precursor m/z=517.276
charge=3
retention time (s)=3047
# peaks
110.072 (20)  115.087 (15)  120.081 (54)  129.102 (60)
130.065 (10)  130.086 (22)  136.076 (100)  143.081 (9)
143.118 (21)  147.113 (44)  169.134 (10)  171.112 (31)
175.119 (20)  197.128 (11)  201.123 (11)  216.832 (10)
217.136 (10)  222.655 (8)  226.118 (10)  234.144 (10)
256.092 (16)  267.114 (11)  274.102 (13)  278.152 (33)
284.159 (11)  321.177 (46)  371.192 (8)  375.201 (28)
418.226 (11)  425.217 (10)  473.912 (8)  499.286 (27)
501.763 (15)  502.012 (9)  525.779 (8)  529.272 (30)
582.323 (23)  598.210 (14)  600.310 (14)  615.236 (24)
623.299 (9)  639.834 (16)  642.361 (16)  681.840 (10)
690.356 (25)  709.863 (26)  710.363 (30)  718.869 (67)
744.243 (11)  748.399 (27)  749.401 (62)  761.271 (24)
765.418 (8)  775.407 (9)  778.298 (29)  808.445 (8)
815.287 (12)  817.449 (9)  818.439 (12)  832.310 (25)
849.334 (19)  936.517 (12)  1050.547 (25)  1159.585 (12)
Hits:
1. IGTDINQNRLFMK [high]
Mods: none | Chemical formula: C67H112N20O20S | Calculated mass: 1548.8082 Da | From protein: CWF19-like protein 2 (Cwf19l2, Q8BG79) | Residues: 601-613 | Organism: Mus musculus | Residues whose order the peaks leave open: N8-L10
Ion assignments:
147.113  y(1)
278.152  y(2)
425.217  y(3)
808.445  y(6)
936.517  y(7)
1050.547  y(8)
525.779  y(8)²⁺
582.323  y(9)²⁺
639.834  y(10)²⁺
690.356  y(11)²⁺
718.869  y(12)²⁺
171.112  b(2)
129.102  y(1)-H2O
130.086  y(1)-NH3
681.840  y(11)-NH3²⁺
709.863  y(12)-H2O²⁺
710.363  y(12)-NH3²⁺
143.118  a(2)
775.407  p²⁺
256.092  internal GTD-H2O
274.102  internal GTD
120.081  immonium F

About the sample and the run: The sample under study is from Mus musculus. Sample details: strain: NRAS-mutated mouse melanoma cells; material: cultured melanoma cells; medium: HAM F-12 with 10% fetal bovine serum; extract: anti-ARAF immunoprecipitation, on-bead tryptic digest. The digestion used trypsin. MS instrument: Q Exactive HF-X | fragmentation: HCD.